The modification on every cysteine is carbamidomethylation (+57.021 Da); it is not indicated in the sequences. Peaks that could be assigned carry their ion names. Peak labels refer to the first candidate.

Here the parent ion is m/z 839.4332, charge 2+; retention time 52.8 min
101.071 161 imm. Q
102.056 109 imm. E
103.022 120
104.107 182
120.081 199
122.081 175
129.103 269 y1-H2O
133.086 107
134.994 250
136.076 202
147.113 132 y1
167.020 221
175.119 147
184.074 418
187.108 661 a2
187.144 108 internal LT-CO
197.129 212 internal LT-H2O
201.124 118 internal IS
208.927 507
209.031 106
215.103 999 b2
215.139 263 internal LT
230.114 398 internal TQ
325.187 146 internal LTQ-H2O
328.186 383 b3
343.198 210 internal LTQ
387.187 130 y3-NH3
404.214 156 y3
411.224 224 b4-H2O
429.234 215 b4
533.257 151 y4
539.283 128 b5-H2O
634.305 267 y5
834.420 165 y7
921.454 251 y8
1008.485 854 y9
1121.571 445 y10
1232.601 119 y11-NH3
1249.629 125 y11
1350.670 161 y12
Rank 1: DVLTQISSSLTEQEK
Est. probability: 0.99
Other possibilities: none in contention
Formula: C70H120N18O29 | Calculated monoisotopic mass: 1676.8469 Da | Precursor error: +3.0 ppm | Share of listed intensity explained: 74% | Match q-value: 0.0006 | Observed mass: 1676.852 Da | Order not shown by the fragments: D1-V2, S9-L10, Q13-E14

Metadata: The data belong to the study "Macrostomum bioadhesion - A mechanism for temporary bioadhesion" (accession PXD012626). Organism of origin: Macrostomum lignano. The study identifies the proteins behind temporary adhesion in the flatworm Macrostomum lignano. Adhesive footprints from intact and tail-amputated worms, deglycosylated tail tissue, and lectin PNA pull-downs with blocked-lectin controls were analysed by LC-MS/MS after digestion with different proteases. Recorded for this sample: strain: DV1. The digest was prepared with trypsin. Acquisition details: instrument Q Exactive, fragmentation HCD.